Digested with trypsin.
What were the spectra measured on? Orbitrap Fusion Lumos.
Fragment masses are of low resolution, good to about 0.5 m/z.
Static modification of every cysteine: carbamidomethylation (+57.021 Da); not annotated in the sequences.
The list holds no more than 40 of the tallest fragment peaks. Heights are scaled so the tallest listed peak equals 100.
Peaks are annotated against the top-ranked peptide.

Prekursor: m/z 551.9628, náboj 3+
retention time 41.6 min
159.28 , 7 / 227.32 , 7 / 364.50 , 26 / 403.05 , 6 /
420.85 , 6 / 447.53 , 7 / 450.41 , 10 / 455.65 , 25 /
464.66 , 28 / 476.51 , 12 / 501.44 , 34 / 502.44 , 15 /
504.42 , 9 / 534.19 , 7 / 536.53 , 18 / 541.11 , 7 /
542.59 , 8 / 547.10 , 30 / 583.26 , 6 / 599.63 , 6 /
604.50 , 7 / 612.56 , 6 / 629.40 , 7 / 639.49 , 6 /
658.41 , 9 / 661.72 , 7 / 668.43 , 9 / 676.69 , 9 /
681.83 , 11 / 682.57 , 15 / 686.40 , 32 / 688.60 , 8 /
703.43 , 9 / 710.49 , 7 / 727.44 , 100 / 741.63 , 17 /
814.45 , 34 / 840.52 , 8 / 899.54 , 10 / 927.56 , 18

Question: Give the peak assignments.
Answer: 364.50 = y6++, 420.85 = y7++, 464.66 = b8++, 501.44 = y4, 502.44 = y4 M+1, 658.41 = a6, 676.69 = b12++, 686.40 = b6, 710.49 = y6-NH3, 727.44 = y6, 814.45 = b7, 840.52 = y7, 927.56 = b8

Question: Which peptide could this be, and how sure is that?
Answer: RMDVPSKIPEPTQR (99%)

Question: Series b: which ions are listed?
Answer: b6, b7, b8 and b12.